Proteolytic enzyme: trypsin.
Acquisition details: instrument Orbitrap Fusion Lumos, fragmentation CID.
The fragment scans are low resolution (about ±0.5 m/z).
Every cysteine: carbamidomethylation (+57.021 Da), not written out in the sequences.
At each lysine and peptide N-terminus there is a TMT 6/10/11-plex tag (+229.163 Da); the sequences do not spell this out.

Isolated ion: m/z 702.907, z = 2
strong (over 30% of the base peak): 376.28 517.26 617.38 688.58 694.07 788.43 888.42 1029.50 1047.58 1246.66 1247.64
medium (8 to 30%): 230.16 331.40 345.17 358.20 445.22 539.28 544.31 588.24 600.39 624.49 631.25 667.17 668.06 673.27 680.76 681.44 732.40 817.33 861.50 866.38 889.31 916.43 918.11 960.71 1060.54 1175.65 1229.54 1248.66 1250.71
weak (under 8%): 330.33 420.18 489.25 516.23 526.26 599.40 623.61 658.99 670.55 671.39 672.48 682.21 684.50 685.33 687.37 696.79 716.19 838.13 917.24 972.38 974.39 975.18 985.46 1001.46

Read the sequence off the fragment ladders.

The precursor appears at m/z 702.907 with charge 2+; its neutral mass is 1403.799 Da.

Here is the y series, read from the C-terminus and starting from water plus a proton (19.018):
y1 376.28: +357.26 = K(+229.16)
y2 489.25: +112.97 = L/I
y3 617.38: +128.13 = Q
y4 732.40: +115.02 = D
y5 861.50: +129.10 = E
y6 960.71: +99.21 = V
y7 1047.58: +86.87 = S
From the final y ion to the whole peptide (MH+): 357.23 = Q with the terminal +229.16

From a start of one proton (1.007), the b ions read from the N-terminal end:
b1 358.20: +357.19 = Q with the terminal +229.16
b2 445.22: +87.02 = S
b3 544.31: +99.09 = V
b4 673.27: +128.96 = E
b5 788.43: +115.16 = D
b6 916.43: +128.00 = Q
b7 1029.50: +113.07 = L/I
Last b ion to MH+ minus water: 357.30 = K(+229.16)

So the match is QSVEDQIK, and its mass works out to 1403.803 Da. The ladders do not distinguish L from I.

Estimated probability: 99%
Interpreted peaks: a_1 at 330.33, b_1 at 358.20, y_1 at 376.28, b_2 at 445.22, y_2 at 489.25, a_3 at 516.23, b_3-H2O at 526.26, b_3 at 544.31, y_3-H2O at 599.40, y_3-NH3 at 600.39, y_3 at 617.38, b_4 at 673.27, p-H2O²⁺ at 694.07, y_4 at 732.40, b_5 at 788.43, y_5 at 861.50, b_6 at 916.43, b_6 isotope at 917.24, y_6 at 960.71, a_7 at 1001.46, b_7 at 1029.50, y_7 at 1047.58